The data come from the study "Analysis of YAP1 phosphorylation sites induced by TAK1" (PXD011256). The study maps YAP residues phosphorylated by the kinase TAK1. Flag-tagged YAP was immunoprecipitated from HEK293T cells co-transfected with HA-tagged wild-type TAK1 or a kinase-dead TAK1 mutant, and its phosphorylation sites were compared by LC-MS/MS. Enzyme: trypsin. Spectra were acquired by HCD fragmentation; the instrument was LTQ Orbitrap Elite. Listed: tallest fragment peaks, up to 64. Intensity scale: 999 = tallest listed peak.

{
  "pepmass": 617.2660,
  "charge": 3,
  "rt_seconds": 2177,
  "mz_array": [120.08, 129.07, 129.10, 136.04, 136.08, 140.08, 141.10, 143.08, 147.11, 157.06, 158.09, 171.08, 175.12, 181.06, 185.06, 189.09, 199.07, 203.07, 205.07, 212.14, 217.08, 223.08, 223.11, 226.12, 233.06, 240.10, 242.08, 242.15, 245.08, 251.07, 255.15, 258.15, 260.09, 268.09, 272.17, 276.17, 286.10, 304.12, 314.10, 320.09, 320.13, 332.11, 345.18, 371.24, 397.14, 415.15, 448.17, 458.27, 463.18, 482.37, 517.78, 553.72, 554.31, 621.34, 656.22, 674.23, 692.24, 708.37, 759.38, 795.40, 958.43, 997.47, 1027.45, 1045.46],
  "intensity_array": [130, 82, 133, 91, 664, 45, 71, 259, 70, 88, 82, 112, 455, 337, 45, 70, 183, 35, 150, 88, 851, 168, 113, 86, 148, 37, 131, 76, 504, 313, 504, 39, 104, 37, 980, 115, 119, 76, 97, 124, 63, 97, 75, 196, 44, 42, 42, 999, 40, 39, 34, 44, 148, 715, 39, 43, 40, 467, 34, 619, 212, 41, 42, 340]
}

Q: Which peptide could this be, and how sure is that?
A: DESTDSGLSM[+31.9898]SSYSVPR (confidence 0.90)

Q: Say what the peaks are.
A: [(136.08, "Y immonium"), (158.09, "y1-NH3"), (171.08, "internal-ST-H2O"), (175.12, "y1"), (185.06, "internal-DS-H2O"), (189.09, "internal-ST"), (203.07, "internal-DS"), (217.08, "a2"), (223.08, "internal-SM[+31.9898]-CO"), (233.06, "internal-SM[+31.9898]-H2O"), (242.08, "internal-DSG-H2O"), (245.08, "b2"), (251.07, "internal-SM[+31.9898]"), (255.15, "y2-NH3"), (258.15, "internal-SGL"), (260.09, "internal-DSG"), (272.17, "y2"), (304.12, "a3"), (314.10, "b3-H2O"), (332.11, "b3"), (345.18, "internal-SGLS"), (371.24, "y3"), (415.15, "b4-H2O"), (458.27, "y4"), (621.34, "y5"), (674.23, "b7-H2O"), (692.24, "b7"), (708.37, "y6"), (795.40, "y7"), (958.43, "y8"), (1027.45, "y9-H2O"), (1045.46, "y9")]

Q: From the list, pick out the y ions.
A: y1, y2, y3, y4, y5, y6, y7, y8 and y9.

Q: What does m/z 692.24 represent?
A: Ion: b7. m/z: 692.24. Corresponds to the first 7 residues (DESTDSG), charge 1+.